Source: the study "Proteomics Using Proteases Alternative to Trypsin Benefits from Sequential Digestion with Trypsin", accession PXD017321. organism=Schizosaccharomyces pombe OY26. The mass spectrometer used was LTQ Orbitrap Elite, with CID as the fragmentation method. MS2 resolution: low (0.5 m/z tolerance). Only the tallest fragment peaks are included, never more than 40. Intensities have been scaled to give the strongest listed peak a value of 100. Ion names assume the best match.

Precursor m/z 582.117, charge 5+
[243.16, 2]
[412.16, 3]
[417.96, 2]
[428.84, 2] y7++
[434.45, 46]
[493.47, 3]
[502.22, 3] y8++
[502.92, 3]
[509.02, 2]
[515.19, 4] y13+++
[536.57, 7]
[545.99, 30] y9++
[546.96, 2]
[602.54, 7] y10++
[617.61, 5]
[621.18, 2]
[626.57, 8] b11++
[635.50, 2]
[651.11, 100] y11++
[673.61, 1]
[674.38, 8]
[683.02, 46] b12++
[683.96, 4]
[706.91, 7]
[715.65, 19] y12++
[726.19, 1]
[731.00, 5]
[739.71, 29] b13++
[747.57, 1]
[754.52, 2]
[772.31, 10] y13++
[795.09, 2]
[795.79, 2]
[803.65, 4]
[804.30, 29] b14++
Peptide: VMRAYKSVNDSIIEPISFIVPRRSE, fairly high
Modified residues: none; Formula: C129H212N36O38S; Backbone bonds with an ion: 8 of 24; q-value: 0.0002; From protein: Coronin-like protein crn1 (crn1, O13923); Residues: 333-357; Taxon: Schizosaccharomyces pombe; Observed mass: 2905.549 Da; Order not shown by the fragments: V1-S11, I19-E25